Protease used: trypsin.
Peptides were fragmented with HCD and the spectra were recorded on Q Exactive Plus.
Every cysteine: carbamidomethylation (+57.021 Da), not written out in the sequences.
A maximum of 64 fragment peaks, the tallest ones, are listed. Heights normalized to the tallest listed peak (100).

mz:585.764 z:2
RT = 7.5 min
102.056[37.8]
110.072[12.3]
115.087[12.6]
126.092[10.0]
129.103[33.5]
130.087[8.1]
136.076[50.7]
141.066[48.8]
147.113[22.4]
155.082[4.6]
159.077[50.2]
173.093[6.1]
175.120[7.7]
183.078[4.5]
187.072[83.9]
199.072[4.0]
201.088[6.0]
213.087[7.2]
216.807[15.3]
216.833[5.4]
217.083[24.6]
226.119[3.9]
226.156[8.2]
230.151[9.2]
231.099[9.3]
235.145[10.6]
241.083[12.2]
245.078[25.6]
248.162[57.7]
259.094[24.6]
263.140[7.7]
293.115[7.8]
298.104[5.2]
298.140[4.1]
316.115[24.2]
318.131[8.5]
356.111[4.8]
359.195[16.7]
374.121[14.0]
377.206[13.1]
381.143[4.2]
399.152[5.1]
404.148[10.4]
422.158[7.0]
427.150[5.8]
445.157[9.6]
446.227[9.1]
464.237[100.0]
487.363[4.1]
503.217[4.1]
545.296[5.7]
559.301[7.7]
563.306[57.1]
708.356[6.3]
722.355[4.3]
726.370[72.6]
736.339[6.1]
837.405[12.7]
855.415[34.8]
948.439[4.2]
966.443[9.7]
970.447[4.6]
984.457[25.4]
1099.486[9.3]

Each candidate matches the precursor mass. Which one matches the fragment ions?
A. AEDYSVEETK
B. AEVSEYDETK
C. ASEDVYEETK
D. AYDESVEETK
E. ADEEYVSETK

Answer E: ADEEYVSETK. Matched fragment ions of the b and y series: 8 for A, 6 for B, 5 for C, 4 for D and 12 for E.

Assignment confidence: very high, 99%
Identified fragments: 102.056 -> Imm-E, 129.103 -> y_1-H2O, 130.087 -> y_1-NH3, 136.076 -> Imm-Y, 147.113 -> y_1, 159.077 -> a_2, 187.072 -> b_2, 199.072 -> internal-SE-H2O, 213.087 -> internal-ET-H2O, 217.083 -> internal-SE, 230.151 -> y_2-H2O, 231.099 -> internal-ET, 235.145 -> internal-YV-CO, 241.083 -> internal-EE-H2O, 245.078 -> internal-DE, 248.162 -> y_2, 259.094 -> internal-EE, 263.140 -> internal-YV, 293.115 -> internal-EY, 298.104 -> b_3-H2O, 316.115 -> b_3, 318.131 -> internal-SET, 356.111 -> internal-DEE-H2O, 359.195 -> y_3-H2O, 374.121 -> internal-DEE, 377.206 -> y_3, 404.148 -> internal-EEY-H2O, 422.158 -> internal-EEY, 427.150 -> b_4-H2O, 445.157 -> b_4, 446.227 -> y_4-H2O, 464.237 -> y_4, 545.296 -> y_5-H2O, 563.306 -> y_5, 708.356 -> y_6-H2O, 726.370 -> y_6, 837.405 -> y_7-H2O, 855.415 -> y_7, 966.443 -> y_8-H2O, 984.457 -> y_8, 1099.486 -> y_9